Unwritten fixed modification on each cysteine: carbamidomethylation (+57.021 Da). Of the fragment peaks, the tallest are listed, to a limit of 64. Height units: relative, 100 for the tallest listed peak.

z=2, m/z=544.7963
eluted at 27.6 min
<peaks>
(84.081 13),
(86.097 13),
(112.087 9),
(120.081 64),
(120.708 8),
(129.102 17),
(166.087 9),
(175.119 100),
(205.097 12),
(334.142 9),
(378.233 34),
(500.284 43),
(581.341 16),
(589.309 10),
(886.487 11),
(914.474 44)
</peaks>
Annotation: 112.087 is immonium R-NH3, 120.081 is immonium F, 175.119 is y1, 205.097 is b2, 334.142 is b3, 378.233 is y6(2+), 500.284 is y4, 589.309 is b5, 914.474 is b8
Top hit: FGEVRPVER
Probability correct: 99%
PTMs: none | Monoisotopic mass: 1087.5774 Da | Mass error: +0.6 ppm | Explained intensity: 79% | Bond coverage: 4 of 8 | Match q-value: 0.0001 | Stretches of unproven order: F1-G2, V4-R5, P6-E8

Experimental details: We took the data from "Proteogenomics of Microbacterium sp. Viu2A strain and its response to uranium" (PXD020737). This one is from Microbacterium sp. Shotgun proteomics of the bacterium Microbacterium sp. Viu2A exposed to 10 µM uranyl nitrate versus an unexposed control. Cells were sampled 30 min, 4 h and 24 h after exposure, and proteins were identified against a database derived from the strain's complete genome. Protease for the digest: trypsin. The measurements were made on Q Exactive HF.